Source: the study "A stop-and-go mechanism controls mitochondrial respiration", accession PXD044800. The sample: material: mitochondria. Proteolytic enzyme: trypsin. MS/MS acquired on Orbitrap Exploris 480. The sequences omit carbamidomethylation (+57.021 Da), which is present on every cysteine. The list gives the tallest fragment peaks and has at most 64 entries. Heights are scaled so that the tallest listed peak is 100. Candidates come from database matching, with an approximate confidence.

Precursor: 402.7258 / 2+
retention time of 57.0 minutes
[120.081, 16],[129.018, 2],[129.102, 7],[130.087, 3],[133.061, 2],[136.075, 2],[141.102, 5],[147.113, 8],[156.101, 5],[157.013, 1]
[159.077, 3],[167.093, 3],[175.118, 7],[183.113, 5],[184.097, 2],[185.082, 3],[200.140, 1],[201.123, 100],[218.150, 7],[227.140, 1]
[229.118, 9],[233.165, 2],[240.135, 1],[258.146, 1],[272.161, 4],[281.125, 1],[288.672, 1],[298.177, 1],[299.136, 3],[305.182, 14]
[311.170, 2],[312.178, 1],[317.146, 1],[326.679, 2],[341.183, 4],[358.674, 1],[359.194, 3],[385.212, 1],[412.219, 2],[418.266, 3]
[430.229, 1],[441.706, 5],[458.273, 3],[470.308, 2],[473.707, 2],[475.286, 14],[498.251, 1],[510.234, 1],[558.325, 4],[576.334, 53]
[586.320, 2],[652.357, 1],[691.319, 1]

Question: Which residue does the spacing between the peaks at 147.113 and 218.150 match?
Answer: Subtraction gives 71.037, which matches the residue mass of alanine (A) (71.037).

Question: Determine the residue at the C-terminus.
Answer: Lysine (K)

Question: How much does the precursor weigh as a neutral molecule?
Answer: First m/z − 1.00728, then × 2: 803.437 Da.

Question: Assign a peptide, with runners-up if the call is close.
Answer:
1. DITGLSAK (prob. 99%)

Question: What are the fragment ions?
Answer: y1-H2O 129.102 | y1-NH3 130.087 | y1 147.113 | internal-TG 159.077 | y2-H2O 200.140 | a2 201.123 | y2 218.150 | b2 229.118 | internal-GLS-H2O 240.135 | internal-GLS 258.146 | internal-ITG 272.161 | y6^2 288.672 | y3 305.182 | internal-TGLS 359.194 | y4 418.266 | y5 475.286 | y6-H2O 558.325 | y6 576.334